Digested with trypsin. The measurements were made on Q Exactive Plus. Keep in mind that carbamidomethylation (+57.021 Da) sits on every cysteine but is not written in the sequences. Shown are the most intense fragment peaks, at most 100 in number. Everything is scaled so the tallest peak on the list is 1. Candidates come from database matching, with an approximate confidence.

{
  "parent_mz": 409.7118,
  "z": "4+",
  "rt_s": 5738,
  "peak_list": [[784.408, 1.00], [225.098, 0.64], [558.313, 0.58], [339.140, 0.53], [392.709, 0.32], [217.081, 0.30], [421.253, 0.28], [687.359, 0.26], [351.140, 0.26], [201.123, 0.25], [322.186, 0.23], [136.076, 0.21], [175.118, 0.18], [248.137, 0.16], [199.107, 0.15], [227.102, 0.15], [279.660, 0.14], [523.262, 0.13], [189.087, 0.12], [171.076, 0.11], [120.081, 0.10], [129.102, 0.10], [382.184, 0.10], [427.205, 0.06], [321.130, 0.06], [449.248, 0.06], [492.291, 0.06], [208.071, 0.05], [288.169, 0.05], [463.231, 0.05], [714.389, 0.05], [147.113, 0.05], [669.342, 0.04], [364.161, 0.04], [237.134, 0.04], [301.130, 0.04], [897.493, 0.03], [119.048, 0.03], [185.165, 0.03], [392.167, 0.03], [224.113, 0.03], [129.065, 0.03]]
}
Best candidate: SHNAITDLPEHVFR
Confidence: 99%
Chemical formula: C72H110N22O22
Matched intensity: 77%
Observed mass: 1634.818 Da
Specificity: one end was not made by the enzyme
Interpreted peaks: 120.081: imm F; 175.118: y1; 189.087: int. TD-CO; 199.107: int. PE-CO; 217.081: int. TD; 225.098: b2; 227.102: int. PE; 237.134: int. HV; 279.660: y4^2+; 321.130: b3-H2O; 322.186: y2; 339.140: b3; 364.161: int. PEH; 392.167: b4-H2O; 392.709: y6^2+; 421.253: y3; 449.248: y7^2+; 463.231: int. PEHV; 523.262: b5; 558.313: y4; 669.342: y5-H2O; 687.359: y5; 784.408: y6; 897.493: y7